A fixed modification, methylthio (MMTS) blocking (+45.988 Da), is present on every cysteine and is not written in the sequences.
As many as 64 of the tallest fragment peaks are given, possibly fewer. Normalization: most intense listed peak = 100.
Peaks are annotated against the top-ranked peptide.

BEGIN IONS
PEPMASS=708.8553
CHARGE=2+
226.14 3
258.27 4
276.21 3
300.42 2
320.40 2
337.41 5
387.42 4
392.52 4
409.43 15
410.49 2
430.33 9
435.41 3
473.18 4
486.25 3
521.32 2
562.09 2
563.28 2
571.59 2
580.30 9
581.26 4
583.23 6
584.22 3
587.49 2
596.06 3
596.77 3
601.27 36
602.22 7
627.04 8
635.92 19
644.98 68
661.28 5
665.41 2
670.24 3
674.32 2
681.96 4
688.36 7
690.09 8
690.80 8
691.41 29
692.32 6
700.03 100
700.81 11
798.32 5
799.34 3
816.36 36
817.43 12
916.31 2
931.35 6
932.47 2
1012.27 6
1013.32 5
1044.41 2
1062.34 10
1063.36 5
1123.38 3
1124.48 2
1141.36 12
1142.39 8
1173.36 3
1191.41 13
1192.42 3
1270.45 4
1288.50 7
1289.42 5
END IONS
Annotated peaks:
| m/z | ion |
|---|---|
| 276.21 | y2 +EK |
| 816.36 | y7 |
| 931.35 | y8 +D |
| 1062.34 | y9 +M |
| 1191.41 | y10 +E |
| 1288.50 | y11 +P |
| 644.98 | y11^2 |
| 226.14 | b2 +KP |
| 688.36 | b6 |
| 1012.27 | b9 +KPV |
| 1141.36 | b10 +E |
| 1044.41 | y9-H2O |
| 1173.36 | y10-H2O |
| 670.24 | b6-H2O |
| 1123.38 | b10-H2O |
| 601.27 | y5 or b5 |
| 635.92 | b11^2 or y11-H2O^2 |
| 700.03 | p-H2O^2 |
| 817.43 | y7 M+1 |
| 932.47 | y8 M+1 |
| 1063.36 | y9 M+1 |
| 1142.39 | b10 M+1 |
| 1192.42 | y10 M+1 |
| 1289.42 | y11 M+1 |
Interpretation: KPEMDSKPVEEK, 0.99
Modified residues: none
Elemental formula: C60H101N15O22S
Monoisotopic mass: 1415.6966 Da
Precursor mass error: -0.4 ppm
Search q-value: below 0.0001
Precursor neutral mass: 1415.696 Da

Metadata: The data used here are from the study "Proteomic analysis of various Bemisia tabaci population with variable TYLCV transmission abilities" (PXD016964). The sample comes from Bemisia tabaci. Conditions of this sample: material: whole adult insects; medium: cotton seedlings. Protein digestion was performed with trypsin. The instrument in this experiment was LTQ Orbitrap Velos. Fragment m/z values are accurate only to about 0.5.